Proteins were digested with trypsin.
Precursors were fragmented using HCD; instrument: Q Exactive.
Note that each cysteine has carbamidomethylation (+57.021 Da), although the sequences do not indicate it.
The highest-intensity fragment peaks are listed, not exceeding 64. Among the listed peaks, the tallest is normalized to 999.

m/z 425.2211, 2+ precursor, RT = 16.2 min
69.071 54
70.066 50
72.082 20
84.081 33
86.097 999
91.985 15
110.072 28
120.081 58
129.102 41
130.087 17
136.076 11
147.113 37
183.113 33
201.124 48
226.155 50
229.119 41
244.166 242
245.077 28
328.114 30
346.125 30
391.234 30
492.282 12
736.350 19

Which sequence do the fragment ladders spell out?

In neutral form, the 2+ precursor at m/z 425.2211 has a mass of 848.428 Da.

Starting from water plus a proton (19.018), the y series reads from the C-terminus:
y1 147.113: +128.095 = K
y2 244.166: +97.053 = P
y3 391.234: +147.068 = F
y4 492.282: +101.048 = T
y6 736.350: +244.068 = a gap (could be D + E, in either order)
What remains between the final y ion and the whole peptide (MH+)? 113.08 = L/I

Sequence with mass gaps: L[gap 244.068]TFPK. Any L could be I.

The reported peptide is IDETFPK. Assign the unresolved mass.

244.068 = DE (calculated 244.070)
Calculated mass 848.428 Da; observed 848.428 Da.

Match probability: 0.99
Peak identities:
* 70.066 = Imm-P
* 84.081 = Imm-K-NH3
* 86.097 = Imm-L/I
* 120.081 = Imm-F
* 129.102 = y1-H2O
* 130.087 = y1-NH3
* 147.113 = y1
* 201.124 = a2
* 226.155 = y2-H2O
* 229.119 = b2
* 244.166 = y2
* 245.077 = int. DE
* 328.114 = int. DET-H2O
* 346.125 = int. DET
* 391.234 = y3
* 492.282 = y4
* 736.350 = y6